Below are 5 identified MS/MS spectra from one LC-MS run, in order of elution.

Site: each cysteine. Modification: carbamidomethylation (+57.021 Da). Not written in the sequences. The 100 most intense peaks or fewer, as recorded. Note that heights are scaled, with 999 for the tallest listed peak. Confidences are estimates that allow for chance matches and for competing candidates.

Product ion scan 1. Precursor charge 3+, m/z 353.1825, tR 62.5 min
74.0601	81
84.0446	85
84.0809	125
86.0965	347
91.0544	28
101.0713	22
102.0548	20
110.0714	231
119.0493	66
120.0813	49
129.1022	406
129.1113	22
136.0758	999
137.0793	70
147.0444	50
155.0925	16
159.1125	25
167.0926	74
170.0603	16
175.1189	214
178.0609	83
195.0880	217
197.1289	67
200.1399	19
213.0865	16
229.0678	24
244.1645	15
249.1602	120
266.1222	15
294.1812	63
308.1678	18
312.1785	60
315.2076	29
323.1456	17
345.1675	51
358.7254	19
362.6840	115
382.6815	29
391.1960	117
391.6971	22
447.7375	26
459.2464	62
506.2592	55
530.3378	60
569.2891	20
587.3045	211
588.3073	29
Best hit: YLGHQFHR - 99%
Theoretical neutral mass: 1056.5253 Da
Precursor error: +0.3 ppm
Explained intensity: 69%
Cleavages seen: 7 of 7
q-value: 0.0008
From protein: Probable glutathione S-transferase gst-36 (gst-36, Q09607)
Neutral mass: 1056.526 Da
Annotated peaks:
| m/z | ion |
|---|---|
| 136.0758 | Y immonium |
| 86.0965 | L/I immonium |
| 110.0714 | H immonium |
| 195.0880 | int(GH) |
| 175.1189 | y1 |
| 587.3045 | y4 |
| 249.1602 | a2 |
| 391.1960 | y6++ |
| 362.6840 | y5++ |
| 84.0446 | Q-NH3 immonium |
| 167.0926 | int(GH-CO) |
| 137.0793 | Y immonium iso1 |
| 459.2464 | y3 |
| 312.1785 | y2 |
| 120.0813 | F immonium |
| 588.3073 | y4 iso1 |
| 382.6815 | y6-NH3++ |
| 447.7375 | y7++ |
| 101.0713 | Q immonium |
| 391.6971 | y6++ iso1 |
| 323.1456 | int(GHQ) |
| 266.1222 | int(HQ) |

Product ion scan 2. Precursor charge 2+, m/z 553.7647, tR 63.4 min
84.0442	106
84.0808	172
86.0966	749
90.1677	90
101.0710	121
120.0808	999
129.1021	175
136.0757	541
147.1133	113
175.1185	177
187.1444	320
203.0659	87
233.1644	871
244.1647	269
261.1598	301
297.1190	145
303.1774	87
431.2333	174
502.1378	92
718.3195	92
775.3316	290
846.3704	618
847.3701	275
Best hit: FLANDDQGAR - 99%
Theoretical neutral mass: 1105.5152 Da
Precursor error: -0.4 ppm
Explained intensity: 69%
Cleavages seen: 5 of 9
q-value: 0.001
From protein: C2 domain-containing protein (CELE_DH11.5, G5EDP5)
Neutral mass: 1105.515 Da
Annotated peaks:
| m/z | ion |
|---|---|
| 120.0808 | F immonium |
| 233.1644 | a2 |
| 86.0966 | L/I immonium |
| 846.3704 | y8 |
| 261.1598 | b2 |
| 775.3316 | y7 |
| 847.3701 | y8 iso1 |
| 175.1185 | y1 |
| 431.2333 | y4 |
| 101.0710 | Q immonium |
| 84.0442 | Q-NH3 immonium |
| 303.1774 | y3 |

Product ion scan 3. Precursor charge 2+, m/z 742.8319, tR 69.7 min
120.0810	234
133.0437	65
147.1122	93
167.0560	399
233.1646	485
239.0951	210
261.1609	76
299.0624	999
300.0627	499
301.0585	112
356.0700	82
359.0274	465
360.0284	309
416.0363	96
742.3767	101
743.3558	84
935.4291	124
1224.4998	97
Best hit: FICETESEDVQK - 90%
Theoretical neutral mass: 1483.6501 Da
Precursor error: -0.6 ppm
Explained intensity: 26%
Cleavages seen: 3 of 11
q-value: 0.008
From protein: Microsomal triglyceride transfer protein homolog (dsc-4, G5ECG7)
Neutral mass: 1483.649 Da
Annotated peaks:
| m/z | ion |
|---|---|
| 233.1646 | a2 |
| 120.0810 | F immonium |
| 935.4291 | y8 |
| 1224.4998 | y10 |
| 147.1122 | y1 |
| 261.1609 | b2 |
| 133.0437 | C(cam) immonium |

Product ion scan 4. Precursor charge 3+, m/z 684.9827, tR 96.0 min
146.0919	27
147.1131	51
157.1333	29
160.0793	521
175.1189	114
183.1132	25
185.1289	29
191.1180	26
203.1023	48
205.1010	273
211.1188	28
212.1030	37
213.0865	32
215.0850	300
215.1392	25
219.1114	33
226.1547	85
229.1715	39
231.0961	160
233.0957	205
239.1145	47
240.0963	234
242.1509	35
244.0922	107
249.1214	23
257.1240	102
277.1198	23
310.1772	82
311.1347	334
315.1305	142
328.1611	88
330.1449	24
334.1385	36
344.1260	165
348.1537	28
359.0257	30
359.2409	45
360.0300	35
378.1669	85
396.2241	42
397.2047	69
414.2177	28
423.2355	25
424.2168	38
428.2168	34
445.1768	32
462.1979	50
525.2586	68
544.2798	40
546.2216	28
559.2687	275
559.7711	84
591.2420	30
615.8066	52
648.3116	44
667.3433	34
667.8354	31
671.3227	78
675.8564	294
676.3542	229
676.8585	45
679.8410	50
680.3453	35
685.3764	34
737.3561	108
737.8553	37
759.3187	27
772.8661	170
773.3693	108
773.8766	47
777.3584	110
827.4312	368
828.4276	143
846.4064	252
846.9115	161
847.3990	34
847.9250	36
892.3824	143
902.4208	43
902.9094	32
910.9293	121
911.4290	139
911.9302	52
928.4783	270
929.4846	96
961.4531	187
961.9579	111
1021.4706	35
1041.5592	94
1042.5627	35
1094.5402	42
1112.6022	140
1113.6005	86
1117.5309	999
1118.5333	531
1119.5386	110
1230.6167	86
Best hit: MTEFADQLPKDECEALR - 99%
Theoretical neutral mass: 2051.9292 Da
Precursor error: -1.4 ppm
Explained intensity: 60%
Cleavages seen: 13 of 16
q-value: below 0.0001
From protein: Heat shock protein hsp-6 (hsp-6, P11141)
Neutral mass: 2051.926 Da
Annotated peaks:
| m/z | ion |
|---|---|
| 1117.5309 | y9 |
| 1118.5333 | y9 iso1 |
| 215.0850 | b2-H2O |
| 559.2687 | y9++ |
| 205.1010 | a2 |
| 846.4064 | y14++ |
| 233.0957 | b2 |
| 961.4531 | y16++ |
| 772.8661 | y13++ |
| 344.1260 | b3-H2O |
| 846.9115 | y14++ iso1 |
| 231.0961 | int(TE) |
| 892.3824 | y7 |
| 315.1305 | int(ADQ) |
| 911.4290 | y15++ iso1 |
| 910.9293 | y15++ |
| 175.1189 | y1 |
| 961.9579 | y16++ iso1 |
| 777.3584 | y6 |
| 1119.5386 | y9 iso2 |
| 737.3561 | y12++ |
| 773.3693 | y13++ iso1 |
| 244.0922 | int(DQ) |
| 1230.6167 | y10 |
| 226.1547 | int(PK) |
| 378.1669 | int(TEF) |
| 559.7711 | y9++ iso1 |
| 671.3227 | y11-NH3++ |
| 615.8066 | y10++ |
| 911.9302 | y15++ iso2 |
| 679.8410 | y11++ |
| 462.1979 | int(FADQ) |
| 203.1023 | int(TE-CO) |
| 773.8766 | y13++ iso2 |
| 359.2409 | y3 |
| 648.3116 | y5 |
| 902.4208 | y15-NH3++ |
| 737.8553 | y12++ iso1 |
| 334.1385 | int(FAD) |
| 680.3453 | y11++ iso1 |
| 242.1509 | int(QL) |
| 428.2168 | int(ADQL) |
| 219.1114 | int(FA) |
| 213.0865 | int(TE-H2O) |
| 157.1333 | int(AL-CO) |
| 185.1289 | int(AL) |
| 348.1537 | int(EFA) |
| 191.1180 | int(FA-CO) |
| 330.1449 | int(EFA-H2O) |
| 277.1198 | int(EF) |
| 249.1214 | int(EF-CO) |

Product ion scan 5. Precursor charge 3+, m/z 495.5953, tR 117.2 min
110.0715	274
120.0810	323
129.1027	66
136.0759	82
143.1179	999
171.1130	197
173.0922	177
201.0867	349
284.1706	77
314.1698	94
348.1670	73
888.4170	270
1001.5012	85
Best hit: GIAEILNEDFVHK - 90%
Theoretical neutral mass: 1483.7671 Da
Precursor error: -2.0 ppm
Explained intensity: 95%
Cleavages seen: 4 of 12
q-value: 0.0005
From protein: Beta-lactamase-related domain-containing protein (lact-1, Q20489)
Neutral mass: 1483.764 Da
Annotated peaks:
| m/z | ion |
|---|---|
| 143.1179 | a2 |
| 201.0867 | int(AE) |
| 120.0810 | F immonium |
| 110.0715 | H immonium |
| 888.4170 | y7 |
| 171.1130 | b2 |
| 173.0922 | int(AE-CO) |
| 314.1698 | y5-H2O++ |
| 1001.5012 | y8 |
| 284.1706 | y2 |
| 129.1027 | y1-H2O |

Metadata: Species sampled: Caenorhabditis elegans. Recorded for this sample: material: whole animals, neuronal proteins labelled by TurboID; genotype: pan-neuronal pkc-1(A160E) gain of function; pan-neuronal TurboID; time: young adult; extract: streptavidin-enriched proteins, total peptides. Enzyme: trypsin. The fragmentation method was HCD, and the measurements were made on Q Exactive HF.